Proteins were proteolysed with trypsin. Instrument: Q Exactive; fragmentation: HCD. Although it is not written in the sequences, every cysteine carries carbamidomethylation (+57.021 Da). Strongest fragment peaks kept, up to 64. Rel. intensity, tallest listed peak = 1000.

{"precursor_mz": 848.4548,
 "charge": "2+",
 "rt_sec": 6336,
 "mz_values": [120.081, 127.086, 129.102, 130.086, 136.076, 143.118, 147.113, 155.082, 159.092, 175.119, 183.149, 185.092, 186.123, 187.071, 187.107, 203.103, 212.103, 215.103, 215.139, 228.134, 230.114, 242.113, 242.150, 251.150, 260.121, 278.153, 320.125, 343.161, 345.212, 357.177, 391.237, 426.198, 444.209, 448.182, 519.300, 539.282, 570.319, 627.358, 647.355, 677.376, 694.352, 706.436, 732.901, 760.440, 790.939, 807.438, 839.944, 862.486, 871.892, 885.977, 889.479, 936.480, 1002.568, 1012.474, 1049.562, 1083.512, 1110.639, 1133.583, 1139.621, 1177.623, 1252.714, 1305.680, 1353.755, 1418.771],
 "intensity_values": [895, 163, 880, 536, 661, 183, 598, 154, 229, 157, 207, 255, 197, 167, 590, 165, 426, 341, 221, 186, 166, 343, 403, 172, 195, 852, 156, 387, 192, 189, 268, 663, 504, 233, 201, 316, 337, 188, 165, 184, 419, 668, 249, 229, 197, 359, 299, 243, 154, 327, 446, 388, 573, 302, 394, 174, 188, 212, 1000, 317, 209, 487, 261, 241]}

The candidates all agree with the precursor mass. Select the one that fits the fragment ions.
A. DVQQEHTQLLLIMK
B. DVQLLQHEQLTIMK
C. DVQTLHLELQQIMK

DVQTLHLELQQIMK, candidate C. b and y ions with a match: 10 for A, 11 for B and 24 for C.

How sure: 99%
Marked peaks:
147.113	y1 +K
278.153	y2 +M
391.237	y3 +I
519.300	y4 +Q
647.355	y5 +Q
760.440	y6 +L
889.479	y7 +E
1002.568	y8 +L
1139.621	y9 +H
570.319	y9 2+
1252.714	y10 +L
1353.755	y11 +T
677.376	y11 2+
790.939	y13 2+ +VQ
215.103	b2 +DV
343.161	b3 +Q
444.209	b4 +T
694.352	b6 +LH
807.438	b7 +L
936.480	b8 +E
1049.562	b9 +L
1177.623	b10 +Q
1305.680	b11 +Q
1418.771	b12 +I
129.102	y1-H2O
130.086	y1-NH3
732.901	y12-NH3 2+
426.198	b4-H2O
539.282	b5-H2O
187.107	a2
839.944	p-NH3 2+
212.103	int(QT-H2O)
215.139	int(TL)
228.134	int(VQ)
230.114	int(QT)
242.150	int(LQ)
251.150	int(LH)